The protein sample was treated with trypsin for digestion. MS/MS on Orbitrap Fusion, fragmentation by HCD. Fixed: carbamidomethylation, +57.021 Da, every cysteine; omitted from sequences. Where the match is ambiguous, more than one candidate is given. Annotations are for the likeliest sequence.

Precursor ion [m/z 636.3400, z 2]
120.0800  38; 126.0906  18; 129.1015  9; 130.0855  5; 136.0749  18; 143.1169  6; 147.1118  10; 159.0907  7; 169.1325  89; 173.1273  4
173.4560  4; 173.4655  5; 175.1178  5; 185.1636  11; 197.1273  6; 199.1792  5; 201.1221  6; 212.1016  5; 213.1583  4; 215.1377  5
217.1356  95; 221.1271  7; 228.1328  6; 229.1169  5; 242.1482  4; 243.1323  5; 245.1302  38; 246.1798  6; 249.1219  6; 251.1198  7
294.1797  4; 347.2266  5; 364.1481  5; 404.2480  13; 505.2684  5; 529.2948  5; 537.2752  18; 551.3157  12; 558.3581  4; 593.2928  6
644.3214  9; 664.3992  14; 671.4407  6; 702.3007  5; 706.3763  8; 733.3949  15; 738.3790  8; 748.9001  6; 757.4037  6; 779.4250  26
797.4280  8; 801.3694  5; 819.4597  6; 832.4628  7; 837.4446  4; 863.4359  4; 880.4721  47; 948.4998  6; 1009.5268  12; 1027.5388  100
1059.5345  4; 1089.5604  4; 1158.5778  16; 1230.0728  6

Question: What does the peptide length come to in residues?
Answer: It contains 11 residues.

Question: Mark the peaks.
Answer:
147.1118	y1 +K
246.1798	y2 +V
347.2266	y3 +T
404.2480	y4 +G
551.3157	y5 +F
664.3992	y6 +L
779.4250	y7 +D
880.4721	y8 +T
1027.5388	y9 +F
1158.5778	y10 +M
245.1302	b2 +LM
129.1015	y1-H2O
130.0855	y1-NH3
1009.5268	y9-H2O
505.2684	y9-H2O++
217.1356	a2
173.1273	int TV-CO
201.1221	int TV
221.1271	int FT-CO
229.1169	int DL
249.1219	int FT
364.1481	int FTD
120.0800	imm F

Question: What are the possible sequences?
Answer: LMFTDLFGTVK
Posterior probability: 0.99

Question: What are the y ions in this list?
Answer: y1, y2, y3, y4, y5, y6, y7, y8, y9 and y10.